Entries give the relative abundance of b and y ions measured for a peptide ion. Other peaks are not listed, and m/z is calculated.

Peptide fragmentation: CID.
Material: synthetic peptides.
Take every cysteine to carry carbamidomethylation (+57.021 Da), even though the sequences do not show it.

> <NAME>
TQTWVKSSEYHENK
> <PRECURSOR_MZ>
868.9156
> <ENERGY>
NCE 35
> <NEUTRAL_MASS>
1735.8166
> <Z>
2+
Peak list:
261.1557/83 (y2+); 331.1612/83 (b3+);
390.1983/83 (y3+); 453.7012/28 (y7++);
497.2173/14 (y8++); 517.2405/97 (b4+);
527.2573/181 (y4+); 561.2647/28 (y9++);
610.7990/42 (y10++); 616.3090/181 (b5+);
674.3200/83 (b11++); 690.3206/347 (y5+);
703.8386/153 (y11++); 738.8413/125 (b12++);
744.4039/42 (b6+); 754.3624/583 (y12++);
795.8628/639 (b13++); 818.3917/42 (y13++);
819.3632/153 (y6+); 831.4359/153 (b7+);
906.3952/236 (y7+); 918.4680/56 (b8+);
993.4272/1000 (y8+); 1047.5105/208 (b9+);
1121.5222/833 (y9+); 1210.5739/111 (b10+);
1220.5906/361 (y10+); 1347.6328/181 (b11+);
1406.6699/153 (y11+); 1476.6754/208 (b12+);
1507.7175/153 (y12+)
//

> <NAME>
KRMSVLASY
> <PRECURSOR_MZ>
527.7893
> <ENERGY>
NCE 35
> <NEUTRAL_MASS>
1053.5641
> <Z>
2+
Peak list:
182.0812/280 (y1+); 269.1132/680 (y2+);
285.2033/40 (b2+); 340.1503/110 (y3+);
358.2178/60 (b6++); 393.7364/330 (b7++);
416.2438/20 (b3+); 437.2524/870 (b8++);
453.2344/80 (y4+); 503.2759/40 (b4+);
602.3443/250 (b5+); 715.4283/580 (b6+);
770.3753/40 (y7+); 786.4655/1000 (b7+);
873.4975/100 (b8+); 926.4764/50 (y8+)
//

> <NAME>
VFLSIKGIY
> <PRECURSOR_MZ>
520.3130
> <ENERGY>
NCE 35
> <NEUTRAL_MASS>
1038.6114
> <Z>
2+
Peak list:
182.0812/190 (y1+); 247.1441/500 (b2+);
295.1652/20 (y2+); 352.1867/30 (y3+);
360.2282/170 (b3+); 373.2340/10 (b7++);
397.2445/50 (y7++); 429.7760/110 (b8++);
447.2602/70 (b4+); 470.7787/40 (y8++);
480.2816/90 (y4+); 560.3442/40 (b5+);
593.3657/110 (y5+); 680.3978/460 (y6+);
688.4392/40 (b6+); 745.4607/30 (b7+);
793.4818/1000 (y7+); 858.5447/390 (b8+);
940.5502/40 (y8+)
//

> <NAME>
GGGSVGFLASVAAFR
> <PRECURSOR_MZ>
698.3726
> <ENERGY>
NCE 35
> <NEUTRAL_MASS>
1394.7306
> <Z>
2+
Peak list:
259.1037/20 (b4+); 322.1874/160 (y2+);
358.1721/100 (b5+); 393.2245/410 (y3+);
415.1936/20 (b6+); 464.2616/520 (y4+);
562.2620/100 (b7+); 563.3300/280 (y5+);
569.3244/50 (y11++); 612.8404/30 (y12++);
641.3511/30 (y13++); 650.3621/730 (y6+);
669.8619/70 (y14++); 675.3461/230 (b8+);
721.3992/830 (y7+); 746.3832/230 (b9+);
833.4152/100 (b10+); 834.4832/680 (y8+);
932.4836/140 (b11+); 981.5516/320 (y9+);
1003.5208/170 (b12+); 1038.5731/1000 (y10+);
1074.5579/90 (b13+); 1137.6415/100 (y11+);
1221.6262/60 (b14+)
//

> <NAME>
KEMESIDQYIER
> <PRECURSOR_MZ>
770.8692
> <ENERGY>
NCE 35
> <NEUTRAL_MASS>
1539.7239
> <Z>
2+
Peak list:
258.1448/60 (b2+); 304.1616/70 (y2+);
389.1853/60 (b3+); 417.2456/90 (y3+);
518.2279/110 (b4+); 562.7501/10 (b9++);
576.7802/20 (y9++); 580.3090/220 (y4+);
605.2599/50 (b5+); 642.3005/30 (y10++);
683.8134/20 (b11++); 706.8218/30 (y11++);
708.3675/1000 (y5+); 718.3440/190 (b6+);
823.3945/810 (y6+); 833.3710/600 (b7+);
936.4785/350 (y7+); 961.4295/80 (b8+);
1023.5106/990 (y8+); 1124.4928/80 (b9+);
1152.5531/420 (y9+); 1237.5769/80 (b10+);
1283.5936/750 (y10+); 1366.6195/120 (b11+);
1412.6362/520 (y11+)
//

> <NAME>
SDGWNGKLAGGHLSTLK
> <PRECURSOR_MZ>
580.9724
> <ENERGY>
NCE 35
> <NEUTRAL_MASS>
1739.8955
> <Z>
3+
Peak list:
203.0663/93 (b2+); 260.0877/74 (b3+);
349.7134/93 (y6++); 361.2445/19 (y3+);
378.2242/74 (y7++); 406.7349/148 (y8++);
429.7089/19 (b8++); 442.2534/148 (y9++);
446.1670/74 (b4+); 448.2766/167 (y4+);
465.2274/37 (b9++); 498.7955/74 (y10++);
522.2489/37 (b11++); 560.2100/130 (b5+);
561.3607/241 (y5+); 562.8430/685 (y11++);
590.7783/56 (b12++); 591.3537/204 (y12++);
617.2314/19 (b6+); 647.3204/111 (b13++);
648.3751/796 (y13++); 690.8364/37 (b14++);
698.4196/93 (y6+); 741.3602/315 (b15++);
745.3264/111 (b7+); 755.4410/185 (y7+);
769.9255/1000 (y15++); 797.9023/222 (b16++);
812.4625/296 (y8+); 827.4390/111 (y16++);
858.4105/74 (b8+); 883.4996/111 (y9+);
929.4476/56 (b9+); 986.4690/19 (b10+);
996.5837/74 (y10+)
//

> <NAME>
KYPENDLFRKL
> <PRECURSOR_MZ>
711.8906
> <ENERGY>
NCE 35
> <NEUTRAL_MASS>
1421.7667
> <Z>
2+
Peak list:
260.1969/10 (y2+); 292.1656/80 (b2+);
416.2980/30 (y3+); 453.2638/20 (y7++);
518.2609/50 (b4+); 563.3664/70 (y4+);
566.3115/1000 (y9++); 582.2958/100 (b9++);
632.3038/10 (b5+); 646.3433/260 (b10++);
647.8431/710 (y10++); 676.4504/190 (y5+);
747.3308/70 (b6+); 791.4774/30 (y6+);
905.5203/100 (y7+); 1007.4833/10 (b8+);
1034.5629/30 (y8+); 1131.6157/660 (y9+);
1163.5844/30 (b9+); 1294.6790/50 (y10+)
//

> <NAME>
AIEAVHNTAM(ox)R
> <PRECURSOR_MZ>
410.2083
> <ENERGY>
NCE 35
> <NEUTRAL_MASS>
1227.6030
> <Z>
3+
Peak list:
185.1284/80 (b2+); 314.1711/10 (b3+);
373.1741/10 (y6++); 422.7083/20 (y7++);
458.2269/100 (y8++); 522.7482/1000 (y9++);
579.2902/20 (y10++)
//

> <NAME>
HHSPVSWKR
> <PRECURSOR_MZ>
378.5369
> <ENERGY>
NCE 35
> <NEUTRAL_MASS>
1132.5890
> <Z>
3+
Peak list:
138.0662/31 (b2++); 175.1190/185 (y1+);
181.5822/15 (b3++); 230.1086/77 (b4++);
245.1503/92 (y3++); 275.1251/369 (b2+);
279.6428/185 (b5++); 288.6663/385 (y4++);
303.2139/200 (y2+); 323.1588/169 (b6++);
338.2005/31 (y5++); 362.1571/215 (b3+);
386.7269/138 (y6++); 430.2429/723 (y7++);
459.2099/62 (b4+); 480.2459/77 (b8++);
489.2932/785 (y3+); 498.7723/662 (y8++);
558.2783/200 (b5+); 576.3253/1000 (y4+);
645.3104/31 (b6+); 675.3937/62 (y5+);
772.4464/108 (y6+); 859.4785/15 (y7+)
//

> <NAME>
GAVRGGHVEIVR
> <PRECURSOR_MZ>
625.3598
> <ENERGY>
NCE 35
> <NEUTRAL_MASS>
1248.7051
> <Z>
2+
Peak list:
175.1190/20 (y1+); 228.1343/20 (b3+);
274.1874/40 (y2+); 318.1722/90 (b7++);
367.7065/120 (b8++); 376.7243/30 (y6++);
384.2354/190 (b4+); 387.2714/480 (y3+);
432.2278/1000 (b9++); 433.7458/70 (y8++);
441.2568/40 (b5+); 488.7698/700 (b10++);
498.2783/190 (b6+); 511.7963/90 (y9++);
516.3140/170 (y4+); 538.3040/180 (b11++);
561.3306/90 (y10++); 596.8491/70 (y11++);
615.3824/110 (y5+); 635.3372/120 (b7+);
734.4056/180 (b8+); 752.4413/150 (y6+);
809.4628/150 (y7+); 863.4482/800 (b9+);
866.4843/900 (y8+); 976.5323/180 (b10+);
1075.6007/530 (b11+)
//

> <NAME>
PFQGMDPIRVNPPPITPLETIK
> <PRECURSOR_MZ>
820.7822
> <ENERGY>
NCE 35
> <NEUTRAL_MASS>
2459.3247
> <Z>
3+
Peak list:
245.1284/40 (b2+); 260.1969/20 (y2+);
350.7156/20 (y6++); 361.2445/40 (y3+);
373.1870/90 (b3+); 401.2395/20 (y7++);
430.2085/40 (b4+); 490.2871/30 (y4+);
506.3079/50 (y9++); 521.7606/60 (b9++);
554.8342/250 (y10++); 561.2490/50 (b5+);
571.2948/80 (b10++); 603.3712/1000 (y5+);
628.3162/350 (b11++); 660.3821/50 (y12++);
676.2759/590 (b6+); 700.4240/170 (y6+);
709.9163/40 (y13++); 725.3690/210 (b13++);
773.3287/160 (b7+); 773.8954/100 (b14++);
787.9669/160 (y14++); 801.4716/310 (y7+);
830.4374/40 (b15++); 844.5089/50 (y15++);
880.9612/110 (b16++); 886.4128/90 (b8+);
893.0353/880 (y16++); 914.5557/90 (y8+);
929.4876/70 (b17++); 950.5488/440 (y17++);
986.0297/100 (b18++); 1011.6085/260 (y9+);
1016.0690/230 (y18++); 1042.5139/80 (b9+);
1044.5797/920 (y19++); 1050.5510/90 (b19++);
1101.0748/380 (b20++); 1108.6613/970 (y10+);
1141.5823/110 (b10+); 1157.6168/60 (b21++);
1182.1432/130 (y21++); 1205.7140/320 (y11+);
1255.6252/440 (b11+); 1319.7570/30 (y12+);
1418.8253/20 (y13+)
//

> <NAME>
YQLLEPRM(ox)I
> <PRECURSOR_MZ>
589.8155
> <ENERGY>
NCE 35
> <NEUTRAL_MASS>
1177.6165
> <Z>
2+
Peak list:
279.1373/10 (y2+); 292.1292/670 (b2+);
387.7126/10 (y6++); 405.2133/430 (b3+);
435.2384/20 (y3+); 444.2546/20 (y7++);
508.2839/40 (y8++); 518.2973/230 (b4+);
524.2682/90 (b8++); 532.2912/1000 (y4+);
647.3399/370 (b5+); 661.3338/590 (y5+);
774.4178/620 (y6+); 887.5019/950 (y7+);
900.4938/20 (b7+)
//

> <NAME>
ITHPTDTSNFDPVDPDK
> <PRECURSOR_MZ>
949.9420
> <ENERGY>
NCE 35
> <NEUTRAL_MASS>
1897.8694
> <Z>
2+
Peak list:
352.1979/220 (b3+); 359.1925/450 (y3+);
427.2061/20 (b8++); 449.2507/10 (b4+);
474.2195/50 (y4+); 484.2276/10 (b9++);
550.2984/10 (b5+); 557.7618/10 (b10++);
567.2591/20 (y10++); 573.2878/50 (y5+);
615.2753/20 (b11++); 663.8017/60 (b12++);
665.3253/120 (b6+); 670.3406/1000 (y6+);
675.2964/20 (y12++); 766.3730/50 (b7+);
770.8494/40 (b14++); 774.3466/120 (y14++);
785.3676/110 (y7+); 819.3757/30 (b15++);
842.8761/800 (y15++); 853.4050/50 (b8+);
876.8892/60 (b16++); 893.4000/130 (y16++);
932.4360/800 (y8+); 967.4479/30 (b9+);
1046.4789/40 (y9+); 1114.5164/140 (b10+);
1133.5110/80 (y10+); 1229.5433/860 (b11+);
1234.5586/270 (y11+); 1326.5961/50 (b12+);
1349.5856/30 (y12+); 1425.6644/90 (b13+);
1450.6333/140 (y13+); 1540.6914/500 (b14+);
1547.6860/930 (y14+); 1752.7711/20 (b16+)
//